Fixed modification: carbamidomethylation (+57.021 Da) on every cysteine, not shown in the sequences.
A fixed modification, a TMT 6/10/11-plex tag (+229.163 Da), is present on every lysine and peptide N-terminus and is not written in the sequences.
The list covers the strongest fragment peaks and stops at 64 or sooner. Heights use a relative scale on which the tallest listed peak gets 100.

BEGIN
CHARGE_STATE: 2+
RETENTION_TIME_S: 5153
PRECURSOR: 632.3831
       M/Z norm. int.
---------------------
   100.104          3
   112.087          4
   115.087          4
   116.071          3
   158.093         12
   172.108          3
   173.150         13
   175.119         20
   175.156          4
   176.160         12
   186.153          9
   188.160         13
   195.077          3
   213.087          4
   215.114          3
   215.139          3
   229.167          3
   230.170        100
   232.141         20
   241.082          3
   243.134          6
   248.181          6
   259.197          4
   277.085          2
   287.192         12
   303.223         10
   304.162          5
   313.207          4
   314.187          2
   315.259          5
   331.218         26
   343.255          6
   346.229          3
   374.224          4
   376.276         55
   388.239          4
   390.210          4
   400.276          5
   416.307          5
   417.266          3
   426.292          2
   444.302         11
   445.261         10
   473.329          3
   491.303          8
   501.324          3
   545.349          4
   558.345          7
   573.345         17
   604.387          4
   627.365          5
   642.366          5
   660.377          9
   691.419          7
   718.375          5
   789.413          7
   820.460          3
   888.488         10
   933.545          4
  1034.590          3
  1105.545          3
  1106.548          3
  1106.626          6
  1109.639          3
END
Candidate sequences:
#1 TLESIDK [firm]
Mods: only the fixed ones; Monoisotopic mass: 1262.7488 Da; Mass error: +2.3 ppm; Share of listed intensity explained: 51%; Cleavages seen: 6 of 6; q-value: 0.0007; Order not shown by the fragments: none
Marked peaks:
ion	m/z
cleaved tag	230.170
a1	303.223
b1	331.218
y1	376.276
a2	416.307
b2-H2O	426.292
b2	444.302
y2	491.303
a3	545.349
b3	573.345
y3	604.387
b4-H2O	642.366
b4	660.377
y4	691.419
y5	820.460
b6	888.488
y6	933.545

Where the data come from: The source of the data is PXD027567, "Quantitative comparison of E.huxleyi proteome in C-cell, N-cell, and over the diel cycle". Sample organism: Emiliania huxleyi. The protein sample was treated with trypsin for digestion. Fragmentation by HCD; spectra measured on Q Exactive HF.